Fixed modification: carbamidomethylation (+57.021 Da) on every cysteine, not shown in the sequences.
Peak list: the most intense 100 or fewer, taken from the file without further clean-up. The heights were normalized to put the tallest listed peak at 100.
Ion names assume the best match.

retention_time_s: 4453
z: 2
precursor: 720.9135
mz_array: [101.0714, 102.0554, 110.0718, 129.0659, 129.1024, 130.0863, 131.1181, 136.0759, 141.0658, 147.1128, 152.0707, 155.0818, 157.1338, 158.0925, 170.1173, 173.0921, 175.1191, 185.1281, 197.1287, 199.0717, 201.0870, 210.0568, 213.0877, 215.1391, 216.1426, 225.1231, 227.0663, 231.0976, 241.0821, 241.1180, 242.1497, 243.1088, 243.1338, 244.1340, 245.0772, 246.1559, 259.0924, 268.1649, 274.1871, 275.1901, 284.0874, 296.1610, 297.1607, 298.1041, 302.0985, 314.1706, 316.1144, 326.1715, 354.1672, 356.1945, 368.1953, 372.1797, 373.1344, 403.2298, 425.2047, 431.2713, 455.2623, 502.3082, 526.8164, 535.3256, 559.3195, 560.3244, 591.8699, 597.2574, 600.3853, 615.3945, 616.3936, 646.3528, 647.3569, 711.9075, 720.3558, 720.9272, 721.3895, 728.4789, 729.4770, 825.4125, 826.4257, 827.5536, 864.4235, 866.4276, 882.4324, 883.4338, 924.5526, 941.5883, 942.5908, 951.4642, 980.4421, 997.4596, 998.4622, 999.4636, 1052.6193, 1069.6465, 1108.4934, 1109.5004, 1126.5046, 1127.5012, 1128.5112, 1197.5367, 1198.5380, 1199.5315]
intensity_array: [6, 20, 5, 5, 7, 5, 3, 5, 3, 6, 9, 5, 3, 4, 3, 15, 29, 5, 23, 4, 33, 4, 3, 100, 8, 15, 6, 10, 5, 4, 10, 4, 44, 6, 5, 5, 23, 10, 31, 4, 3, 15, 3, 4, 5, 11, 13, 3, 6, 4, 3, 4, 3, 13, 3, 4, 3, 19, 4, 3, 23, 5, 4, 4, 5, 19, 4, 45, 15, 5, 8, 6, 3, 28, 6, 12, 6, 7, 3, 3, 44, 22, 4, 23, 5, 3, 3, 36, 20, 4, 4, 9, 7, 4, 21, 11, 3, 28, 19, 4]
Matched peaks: 728.4789 is y6 | 259.0924 is b2 | 941.5883 is y8 | 102.0554 is a1 | 502.3082 is y4 | 615.3945 is y5 | 231.0976 is a2 | 1069.6465 is y9 | 827.5536 is y7 | 129.1024 is y1-H2O | 354.1672 is b3-H2O | 147.1128 is y1 | 729.4770 is y6 M+1 | 101.0714 is imm(Q) | 711.9075 is parent-H2O^2 | 241.0821 is b2-H2O | 130.0863 is y1-NH3 | 942.5908 is y8 M+1 | 597.2574 is b5-NH3 | 591.8699 is y10^2 | 372.1797 is b3 | 431.2713 is y3 | 1052.6193 is y9-NH3 | 526.8164 is y9-NH3^2 | 356.1945 is internal LQN | 616.3936 is y5 M+1 | 924.5526 is y8-NH3 | 535.3256 is y9^2 | 455.2623 is internal LQNV
Top candidate: EELQNVIIAQRK
Certainty: almost certain
Modifications: none
Elemental formula: C62H109N19O20
Calculated monoisotopic mass: 1439.8096 Da
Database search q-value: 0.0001
Source protein: Large ribosomal subunit protein eL36 (rpl-36, P49181)
Species: Caenorhabditis elegans

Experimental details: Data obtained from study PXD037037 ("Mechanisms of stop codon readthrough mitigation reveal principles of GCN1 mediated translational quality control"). Organisms in this study: Caenorhabditis elegans and Homo sapiens. Proteolysis was carried out with trypsin. Acquisition: HCD on Q Exactive HF.